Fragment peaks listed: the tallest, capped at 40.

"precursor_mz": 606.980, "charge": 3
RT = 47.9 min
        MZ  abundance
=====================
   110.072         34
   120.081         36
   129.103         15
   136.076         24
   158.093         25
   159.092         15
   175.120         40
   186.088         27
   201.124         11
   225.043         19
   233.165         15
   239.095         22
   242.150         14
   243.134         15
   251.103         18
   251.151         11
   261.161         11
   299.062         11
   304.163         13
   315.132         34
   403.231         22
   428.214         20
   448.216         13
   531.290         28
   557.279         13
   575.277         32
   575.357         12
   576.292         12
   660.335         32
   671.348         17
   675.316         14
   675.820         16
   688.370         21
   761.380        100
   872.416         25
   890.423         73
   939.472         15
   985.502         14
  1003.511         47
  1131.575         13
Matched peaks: 761.380 = y6, 890.423 = y7, 1003.511 = y8, 175.120 = y1, 120.081 = imm(F), 315.132 = b3, 660.335 = y5, 531.290 = y4, 186.088 = b2, 158.093 = a2, 872.416 = y7-H2O, 403.231 = y3, 688.370 = b6, 428.214 = b4, 671.348 = b6-NH3, 233.165 = internal LF-CO, 243.134 = internal EL, 242.150 = internal LQ, 985.502 = y8-H2O, 304.163 = y2, 557.279 = b5-H2O, 1131.575 = y9, 261.161 = internal LF
Ranking:
1. NAELFLQLETEQVER (confidence 0.99)
Mods: none
Theoretical neutral mass: 1817.9159 Da
Backbone bonds with an ion: 12 of 14
Source protein: Sin3 histone deacetylase corepressor complex component SDS3 (SUDS3, Q9H7L9)
Position in protein: 112-126
Protein's organism: Homo sapiens
Precursor neutral mass: 1817.918 Da
Residues the ladder does not order: N1-A2, F5-L6

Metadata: Species sampled: Homo sapiens. Digestion: trypsin. Fragmented using HCD.